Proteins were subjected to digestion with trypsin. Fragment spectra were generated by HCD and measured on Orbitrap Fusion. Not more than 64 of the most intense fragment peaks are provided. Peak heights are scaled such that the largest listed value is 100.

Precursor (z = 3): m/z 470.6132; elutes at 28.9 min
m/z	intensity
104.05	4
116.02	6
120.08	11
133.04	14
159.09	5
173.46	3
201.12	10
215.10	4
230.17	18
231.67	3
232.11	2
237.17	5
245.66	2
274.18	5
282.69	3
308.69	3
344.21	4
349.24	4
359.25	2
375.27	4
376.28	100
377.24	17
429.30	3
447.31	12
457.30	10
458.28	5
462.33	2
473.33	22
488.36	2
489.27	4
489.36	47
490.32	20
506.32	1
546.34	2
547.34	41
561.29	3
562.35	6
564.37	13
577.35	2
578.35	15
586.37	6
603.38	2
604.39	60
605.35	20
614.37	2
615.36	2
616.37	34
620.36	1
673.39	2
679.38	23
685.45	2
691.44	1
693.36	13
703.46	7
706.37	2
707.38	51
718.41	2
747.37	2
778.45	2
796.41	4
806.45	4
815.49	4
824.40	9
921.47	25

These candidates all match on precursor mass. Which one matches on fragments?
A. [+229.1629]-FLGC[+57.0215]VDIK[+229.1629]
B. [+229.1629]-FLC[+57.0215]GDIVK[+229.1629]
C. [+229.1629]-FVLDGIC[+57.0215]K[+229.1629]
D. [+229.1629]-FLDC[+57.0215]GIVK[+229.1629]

A. Matched b and y ions per candidate: 10 for A, 5 for B, 2 for C and 4 for D.

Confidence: very strong
What each peak is: immonium F = 120.08 | immonium C(cam) = 133.04 | int VD = 215.10 | intact tag = 230.17 | a1 = 349.24 | y1-NH3 = 359.25 | y1 = 376.28 | b1 = 377.24 | a2 = 462.33 | y2 = 489.36 | b2 = 490.32 | b3 = 547.34 | y3-H2O = 586.37 | y3 = 604.39 | a4 = 679.38 | y4-H2O = 685.45 | y4 = 703.46 | b4 = 707.38 | a5 = 778.45 | b5 = 806.45 | b6 = 921.47